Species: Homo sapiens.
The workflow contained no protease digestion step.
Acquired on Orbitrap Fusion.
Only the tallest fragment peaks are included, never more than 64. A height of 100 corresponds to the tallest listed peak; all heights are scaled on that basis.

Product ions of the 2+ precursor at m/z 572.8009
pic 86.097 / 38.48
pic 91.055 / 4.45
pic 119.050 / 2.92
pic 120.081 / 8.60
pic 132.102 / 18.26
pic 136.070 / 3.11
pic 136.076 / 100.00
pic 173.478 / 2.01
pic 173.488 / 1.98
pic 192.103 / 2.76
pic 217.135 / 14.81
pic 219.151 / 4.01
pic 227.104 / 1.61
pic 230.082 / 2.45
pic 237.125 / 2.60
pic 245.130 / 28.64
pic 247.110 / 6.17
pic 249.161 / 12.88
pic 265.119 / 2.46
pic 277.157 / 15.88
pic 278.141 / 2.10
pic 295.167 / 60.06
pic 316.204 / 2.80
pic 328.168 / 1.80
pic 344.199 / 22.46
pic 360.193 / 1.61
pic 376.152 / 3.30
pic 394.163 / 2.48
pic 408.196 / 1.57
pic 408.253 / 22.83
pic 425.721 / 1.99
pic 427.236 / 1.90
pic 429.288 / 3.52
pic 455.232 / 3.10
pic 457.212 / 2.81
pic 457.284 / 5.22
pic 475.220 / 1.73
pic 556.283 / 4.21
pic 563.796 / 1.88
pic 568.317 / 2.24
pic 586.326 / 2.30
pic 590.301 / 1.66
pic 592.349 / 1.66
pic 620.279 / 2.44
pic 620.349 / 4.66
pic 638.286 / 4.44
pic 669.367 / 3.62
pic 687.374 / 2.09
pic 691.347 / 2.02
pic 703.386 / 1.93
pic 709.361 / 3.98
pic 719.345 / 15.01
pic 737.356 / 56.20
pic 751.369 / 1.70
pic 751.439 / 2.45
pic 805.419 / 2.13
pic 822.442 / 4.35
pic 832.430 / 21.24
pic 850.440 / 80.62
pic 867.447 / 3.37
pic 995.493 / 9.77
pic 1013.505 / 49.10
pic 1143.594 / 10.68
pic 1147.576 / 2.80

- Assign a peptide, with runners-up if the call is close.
  YTEPFVIYL [almost certain, 99%]

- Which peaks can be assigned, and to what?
    132.102 y1
  295.167 y2
  408.253 y3
  751.439 y6
  265.119 b2
  394.163 b3
  638.286 b5
  737.356 b6
  850.440 b7
  1013.505 b8
  277.157 y2-18
  247.110 b2-18
  376.152 b3-18
  620.279 b5-18
  719.345 b6-18
  832.430 b7-18
  995.493 b8-18
  237.125 a2
  709.361 a6
  822.442 a7
  563.796 prec-18(2+)
  217.135 int(PF-28)
  227.104 int(EP)
  245.130 int(PF)
  344.199 int(PFV)
  457.284 int(PFVI)
  475.220 int(TEPF)
  620.349 int(PFVIY)
  86.097 imm. L/I
  120.081 imm. F
  136.076 imm. Y

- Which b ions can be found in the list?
  b2, b3, b5, b6, b7 and b8.

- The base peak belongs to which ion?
  m/z 136.076, ion imm. Y, the immonium ion of tyrosine.

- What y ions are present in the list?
  y1, y2, y3 and y6.

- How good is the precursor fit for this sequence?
  The m/z calculates to 572.7999, so the error is +1.8 ppm.